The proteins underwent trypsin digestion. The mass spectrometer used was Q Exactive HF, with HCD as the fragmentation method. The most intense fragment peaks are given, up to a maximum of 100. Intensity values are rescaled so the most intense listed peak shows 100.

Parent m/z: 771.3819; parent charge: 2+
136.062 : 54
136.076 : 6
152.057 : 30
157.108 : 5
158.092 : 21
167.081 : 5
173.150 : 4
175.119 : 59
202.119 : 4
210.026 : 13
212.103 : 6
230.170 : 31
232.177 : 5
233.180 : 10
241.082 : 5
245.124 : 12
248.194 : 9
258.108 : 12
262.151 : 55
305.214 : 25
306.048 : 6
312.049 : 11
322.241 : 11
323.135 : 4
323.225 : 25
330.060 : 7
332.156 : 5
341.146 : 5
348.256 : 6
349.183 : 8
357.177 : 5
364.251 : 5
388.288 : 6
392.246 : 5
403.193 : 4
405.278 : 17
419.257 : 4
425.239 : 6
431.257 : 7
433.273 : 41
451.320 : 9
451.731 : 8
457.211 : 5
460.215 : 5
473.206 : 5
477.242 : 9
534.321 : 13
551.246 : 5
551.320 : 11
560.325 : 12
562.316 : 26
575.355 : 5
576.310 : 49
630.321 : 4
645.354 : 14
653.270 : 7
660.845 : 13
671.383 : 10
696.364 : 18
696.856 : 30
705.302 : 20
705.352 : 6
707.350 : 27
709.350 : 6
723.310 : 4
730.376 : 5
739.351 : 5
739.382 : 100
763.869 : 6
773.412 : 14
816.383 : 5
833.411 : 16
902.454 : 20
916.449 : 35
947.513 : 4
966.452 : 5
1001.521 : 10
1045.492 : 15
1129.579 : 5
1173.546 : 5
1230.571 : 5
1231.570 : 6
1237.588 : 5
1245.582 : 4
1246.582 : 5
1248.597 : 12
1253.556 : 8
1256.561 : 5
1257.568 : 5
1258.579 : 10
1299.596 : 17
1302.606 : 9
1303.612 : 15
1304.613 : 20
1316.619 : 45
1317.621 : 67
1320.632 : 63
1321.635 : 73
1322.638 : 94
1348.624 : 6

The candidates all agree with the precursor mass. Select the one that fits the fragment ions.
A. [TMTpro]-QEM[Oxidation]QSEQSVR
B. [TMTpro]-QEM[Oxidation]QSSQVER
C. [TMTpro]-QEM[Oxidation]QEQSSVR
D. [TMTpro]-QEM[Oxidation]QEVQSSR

Answer: D
Count of matched b and y ions: 6 for A, 6 for B, 8 for C and 11 for D.

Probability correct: 99%
Peak assignments: 157.108 -> y1-H2O, 158.092 -> y1-NH3, 175.119 -> y1, 245.124 -> y2-NH3, 262.151 -> y2, 305.214 -> tag ion, 332.156 -> y3-NH3, 349.183 -> y3, 357.177 -> int. QEV, 405.278 -> a1, 433.273 -> b1, 460.215 -> y4-NH3, 477.242 -> y4, 534.321 -> a2, 562.316 -> b2, 576.310 -> y5, 645.354 -> b3-CH4SO, 705.352 -> y6, 709.350 -> b3, 739.382 -> precursor-CH4SO 2+, 773.412 -> b4-CH4SO, 816.383 -> y7-NH3, 833.411 -> y7, 902.454 -> b5-CH4SO, 916.449 -> y8-CH4SO, 966.452 -> b5, 1001.521 -> b6-CH4SO, 1045.492 -> y9-CH4SO, 1129.579 -> b7-CH4SO